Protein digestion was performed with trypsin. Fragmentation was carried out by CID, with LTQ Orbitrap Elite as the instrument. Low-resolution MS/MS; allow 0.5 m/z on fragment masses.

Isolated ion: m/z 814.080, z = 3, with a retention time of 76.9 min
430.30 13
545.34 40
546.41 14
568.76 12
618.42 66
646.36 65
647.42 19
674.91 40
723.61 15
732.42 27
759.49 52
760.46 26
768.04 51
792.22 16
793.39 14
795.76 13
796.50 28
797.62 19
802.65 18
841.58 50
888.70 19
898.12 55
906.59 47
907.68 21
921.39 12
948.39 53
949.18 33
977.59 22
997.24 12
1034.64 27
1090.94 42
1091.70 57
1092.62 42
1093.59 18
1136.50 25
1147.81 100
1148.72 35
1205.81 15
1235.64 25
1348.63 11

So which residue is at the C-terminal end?
That is lysine (K).

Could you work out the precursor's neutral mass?
With 1.00728 as the proton mass, (m/z − 1.00728) × 3 = 2439.218 Da.

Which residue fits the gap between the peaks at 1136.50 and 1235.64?
The two peaks differ by 99.14; this matches valine (V), residue mass 99.07.

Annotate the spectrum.
430.30 -> y4, 545.34 -> y5 +D, 646.36 -> y6 +T, 759.49 -> y7 +L, 906.59 -> y8 +F, 977.59 -> y9 +A, 1092.62 -> y10 +D, 1205.81 -> y11 +I, 921.39 -> b8, 1136.50 -> b10 +SQ, 568.76 -> b10^2, 1235.64 -> b11 +V, 618.42 -> b11^2, 1348.63 -> b12 +I, 674.91 -> b12^2, 732.42 -> b13^2 +D, 768.04 -> b14^2 +A, 841.58 -> b15^2 +F, 898.12 -> b16^2 +L, 948.39 -> b17^2 +T, 1034.64 -> b19^2 +DG, 1090.94 -> b20^2 +L, 1147.81 -> b21^2 +I, 723.61 -> b13-18^2, 546.41 -> y5+i, 647.42 -> y6+i, 907.68 -> y8+i, 1093.59 -> y10+i

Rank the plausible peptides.
YTALDNNESQVIDAFLTDGLIK (confidence 0.99)

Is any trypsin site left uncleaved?
Count: 0.